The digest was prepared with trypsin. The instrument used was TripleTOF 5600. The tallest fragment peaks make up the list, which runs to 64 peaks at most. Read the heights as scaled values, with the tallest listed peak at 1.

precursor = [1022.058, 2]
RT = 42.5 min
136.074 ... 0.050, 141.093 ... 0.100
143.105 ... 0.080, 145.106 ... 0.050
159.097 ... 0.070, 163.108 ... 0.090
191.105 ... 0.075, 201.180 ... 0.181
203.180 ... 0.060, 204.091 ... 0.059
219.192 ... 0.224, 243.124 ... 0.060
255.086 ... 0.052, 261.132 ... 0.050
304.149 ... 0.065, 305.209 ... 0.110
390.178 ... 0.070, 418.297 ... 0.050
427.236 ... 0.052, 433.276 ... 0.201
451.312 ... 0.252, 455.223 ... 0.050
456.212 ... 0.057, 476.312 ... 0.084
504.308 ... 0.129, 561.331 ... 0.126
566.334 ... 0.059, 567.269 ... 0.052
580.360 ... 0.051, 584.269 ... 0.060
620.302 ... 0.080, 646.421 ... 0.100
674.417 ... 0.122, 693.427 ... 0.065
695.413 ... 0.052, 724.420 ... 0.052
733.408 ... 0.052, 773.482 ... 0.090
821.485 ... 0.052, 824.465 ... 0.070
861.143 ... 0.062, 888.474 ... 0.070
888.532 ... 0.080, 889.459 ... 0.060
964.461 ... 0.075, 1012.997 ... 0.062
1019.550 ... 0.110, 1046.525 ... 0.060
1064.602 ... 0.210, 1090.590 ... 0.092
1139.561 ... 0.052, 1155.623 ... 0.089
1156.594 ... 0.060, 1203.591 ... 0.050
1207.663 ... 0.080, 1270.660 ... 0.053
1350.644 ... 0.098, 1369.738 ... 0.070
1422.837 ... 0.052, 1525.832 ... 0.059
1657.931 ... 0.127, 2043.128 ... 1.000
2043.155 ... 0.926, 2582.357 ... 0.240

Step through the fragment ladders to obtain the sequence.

Given a precursor m/z of 1022.058 and a charge of 2+, the neutral mass equals 2042.101 Da.

y series | from C-terminus | start H2O + H+ (19.018):
y1 451.312: +432.294 = K(+304.21)
y2 580.360: +129.048 = E
y? 1155.623: +575.263 = an unassigned stretch
Step from the final y ion to the whole peptide (MH+): 887.49 = an unassigned stretch

The b series is read from the N-terminus and starts from a proton (1.007):
b1 433.276: +432.269 = Q with the terminal +304.21
b2 504.308: +71.032 = A
b3 561.331: +57.023 = G
b4 674.417: +113.086 = L/I
b5 773.482: +99.065 = V
b7 1019.550: +246.068 = a gap (could be D + M, in either order)
b8 1090.590: +71.040 = A

Given the precursor mass, the b ion at 773.482 and the y ion at 1155.623 break bonds that are 115.01 apart: D
Given the precursor mass, the b ion at 1019.550 and the y ion at 1155.623 break bonds that are 131.06 apart: M
Given the precursor mass, the b ion at 1090.590 and the y ion at 580.360 break bonds that are 373.17 apart: an unassigned stretch

From these steps alone: (+304.21)-QAGLVDMA{373.17}EK(+304.21). Mass does not tell L from I, so L stands for either.

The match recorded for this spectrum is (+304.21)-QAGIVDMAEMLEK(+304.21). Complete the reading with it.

EML weighs 373.167, for the gap of 373.17.
Total: 2042.100 Da calculated, 2042.101 Da from the precursor.

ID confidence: near certain
Peak identities: y1 (451.312), y2 (580.360), y7 (1155.623), b1 (433.276), b2 (504.308), b3 (561.331), b4 (674.417), b5 (773.482), b7 (1019.550), b8 (1090.590), a2 (476.312), a4 (646.421)